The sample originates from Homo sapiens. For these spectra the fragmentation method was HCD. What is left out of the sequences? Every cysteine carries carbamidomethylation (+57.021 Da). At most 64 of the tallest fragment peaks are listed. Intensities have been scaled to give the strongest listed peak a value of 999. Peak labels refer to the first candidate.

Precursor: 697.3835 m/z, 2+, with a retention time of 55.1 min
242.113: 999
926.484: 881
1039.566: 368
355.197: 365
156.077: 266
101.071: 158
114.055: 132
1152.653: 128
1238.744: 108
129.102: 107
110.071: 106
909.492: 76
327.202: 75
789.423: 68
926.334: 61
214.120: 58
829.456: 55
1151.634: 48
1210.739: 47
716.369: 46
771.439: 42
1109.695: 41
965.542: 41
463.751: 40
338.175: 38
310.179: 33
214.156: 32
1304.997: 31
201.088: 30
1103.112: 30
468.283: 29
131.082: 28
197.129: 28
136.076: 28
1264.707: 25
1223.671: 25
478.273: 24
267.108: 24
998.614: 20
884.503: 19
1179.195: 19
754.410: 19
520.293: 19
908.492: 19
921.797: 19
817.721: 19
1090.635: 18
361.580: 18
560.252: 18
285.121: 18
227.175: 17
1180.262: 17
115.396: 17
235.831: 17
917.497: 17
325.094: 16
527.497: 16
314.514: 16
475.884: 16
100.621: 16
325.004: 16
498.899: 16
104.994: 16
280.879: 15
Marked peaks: 101.071 is imm. Q; 110.071 is imm. H; 114.055 is b1; 156.077 is y1; 214.120 is a2; 227.175 is internal IL; 242.113 is b2; 267.108 is y2-H2O; 285.121 is y2; 327.202 is a3; 338.175 is b3-NH3; 355.197 is b3; 463.751 is y7^2; 468.283 is b4; 520.293 is y8^2; 560.252 is y4; 926.484 is y7; 1039.566 is y8; 1152.653 is y9
ID: [Acetyl]-AQILPIRFQEH
ID confidence: 99%
Modified residues: acetylation on the N-terminus
Chemical formula: C64H100N18O17
Calculated monoisotopic mass: 1392.7514 Da
Cleavages seen: 7 of 10
Taxon: Homo sapiens